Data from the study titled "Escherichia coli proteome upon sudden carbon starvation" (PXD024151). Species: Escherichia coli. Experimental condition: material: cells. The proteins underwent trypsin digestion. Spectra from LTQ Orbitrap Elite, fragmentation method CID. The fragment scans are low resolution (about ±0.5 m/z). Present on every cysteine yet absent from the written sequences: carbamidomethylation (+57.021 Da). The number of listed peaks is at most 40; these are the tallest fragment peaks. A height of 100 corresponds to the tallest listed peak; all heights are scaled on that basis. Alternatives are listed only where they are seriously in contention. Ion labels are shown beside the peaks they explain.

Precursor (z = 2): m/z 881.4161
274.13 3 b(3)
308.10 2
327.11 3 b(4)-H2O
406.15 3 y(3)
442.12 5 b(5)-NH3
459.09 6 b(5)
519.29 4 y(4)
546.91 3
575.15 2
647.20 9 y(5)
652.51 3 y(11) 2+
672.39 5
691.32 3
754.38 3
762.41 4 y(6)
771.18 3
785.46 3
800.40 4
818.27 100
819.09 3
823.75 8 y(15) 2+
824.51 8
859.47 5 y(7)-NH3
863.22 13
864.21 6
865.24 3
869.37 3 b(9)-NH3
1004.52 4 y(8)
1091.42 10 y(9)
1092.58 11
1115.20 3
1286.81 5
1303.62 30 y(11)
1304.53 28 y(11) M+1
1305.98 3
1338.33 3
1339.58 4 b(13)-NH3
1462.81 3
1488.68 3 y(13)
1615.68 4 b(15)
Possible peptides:
* DGTANPDSQNDKLMQK (confidence 99%)
Mods: none
Theoretical neutral mass: 1760.7999 Da
Mass error: +10.1 ppm
Share of listed intensity explained: 42%
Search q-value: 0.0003
Protein match: Deferrochelatase (efeB, Q8XAS4)
Organism: Escherichia coli
Residues the ladder does not order: G2-T3, A4-N5, P6-D7, Q9-N10, M14-Q15